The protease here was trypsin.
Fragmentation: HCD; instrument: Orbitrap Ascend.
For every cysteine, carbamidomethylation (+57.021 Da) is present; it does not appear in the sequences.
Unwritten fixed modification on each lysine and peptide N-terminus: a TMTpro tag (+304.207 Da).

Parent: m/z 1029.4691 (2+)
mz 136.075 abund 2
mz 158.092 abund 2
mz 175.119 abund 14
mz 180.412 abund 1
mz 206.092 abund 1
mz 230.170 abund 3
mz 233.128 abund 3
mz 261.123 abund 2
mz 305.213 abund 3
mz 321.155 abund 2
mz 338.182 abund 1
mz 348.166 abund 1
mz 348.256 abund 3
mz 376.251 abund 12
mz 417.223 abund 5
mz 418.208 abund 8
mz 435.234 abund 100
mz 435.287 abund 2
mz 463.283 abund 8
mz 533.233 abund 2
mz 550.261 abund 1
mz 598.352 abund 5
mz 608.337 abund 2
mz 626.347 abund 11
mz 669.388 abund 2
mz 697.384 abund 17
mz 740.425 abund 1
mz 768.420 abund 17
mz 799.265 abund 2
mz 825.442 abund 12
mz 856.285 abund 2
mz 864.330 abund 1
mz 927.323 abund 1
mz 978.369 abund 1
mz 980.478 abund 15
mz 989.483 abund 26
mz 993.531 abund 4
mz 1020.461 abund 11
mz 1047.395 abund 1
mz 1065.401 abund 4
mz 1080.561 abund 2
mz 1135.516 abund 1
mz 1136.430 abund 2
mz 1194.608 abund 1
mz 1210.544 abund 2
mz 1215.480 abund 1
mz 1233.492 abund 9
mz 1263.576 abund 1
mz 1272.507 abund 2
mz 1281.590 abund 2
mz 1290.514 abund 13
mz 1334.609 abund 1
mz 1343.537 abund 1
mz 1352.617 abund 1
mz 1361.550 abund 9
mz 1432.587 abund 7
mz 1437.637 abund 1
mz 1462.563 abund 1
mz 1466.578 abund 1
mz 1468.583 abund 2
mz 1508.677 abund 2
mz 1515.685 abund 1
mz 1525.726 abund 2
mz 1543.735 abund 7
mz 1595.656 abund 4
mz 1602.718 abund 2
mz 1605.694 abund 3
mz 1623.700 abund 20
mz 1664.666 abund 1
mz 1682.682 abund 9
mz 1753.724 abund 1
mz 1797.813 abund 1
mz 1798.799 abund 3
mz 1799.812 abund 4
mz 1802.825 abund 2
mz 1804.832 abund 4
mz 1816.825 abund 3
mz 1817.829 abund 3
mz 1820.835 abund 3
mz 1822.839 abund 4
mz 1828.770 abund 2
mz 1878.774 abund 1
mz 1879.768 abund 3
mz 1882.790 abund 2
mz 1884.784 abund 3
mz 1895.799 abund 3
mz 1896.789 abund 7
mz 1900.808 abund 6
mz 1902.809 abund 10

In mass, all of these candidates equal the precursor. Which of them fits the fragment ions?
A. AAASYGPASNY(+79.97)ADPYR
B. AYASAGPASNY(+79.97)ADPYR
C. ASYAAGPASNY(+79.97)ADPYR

C fits best. How many b and y ions does each candidate match? 20 for A, 22 for B and 26 for C.

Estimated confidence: near certain
Peak labels:
175.119 y1 +R
338.182 y2 +Y
435.234 y3 +P
550.261 y4 +D
864.330 y6 +Y(+79.97)A
978.369 y7 +N
1065.401 y8 +S
1136.430 y9 +A
1233.492 y10 +P
1290.514 y11 +G
1361.550 y12 +A
1432.587 y13 +A
1595.656 y14 +Y
1682.682 y15 +S
376.251 b1 +A
463.283 b2 +S
626.347 b3 +Y
697.384 b4 +A
768.420 b5 +A
825.442 b6 +G
993.531 b8 +PA
1080.561 b9 +S
1194.608 b10 +N
1437.637 b11 +Y(+79.97)
1508.677 b12 +A
1623.700 b13 +D
158.092 y1-NH3
321.155 y2-NH3
417.223 y3-H2O
418.208 y3-NH3
533.233 y4-NH3
1047.395 y8-H2O
1215.480 y10-H2O
1272.507 y11-H2O
1343.537 y12-H2O
1664.666 y15-H2O
608.337 b3-H2O
1605.694 b13-H2O
348.256 a1
435.287 a2
598.352 a3
669.388 a4
740.425 a5
980.478 precursor-H3PO4++
1020.461 precursor-H2O++
233.128 internal-PY-CO
261.123 internal-PY
136.075 imm. Y
305.213 tag ion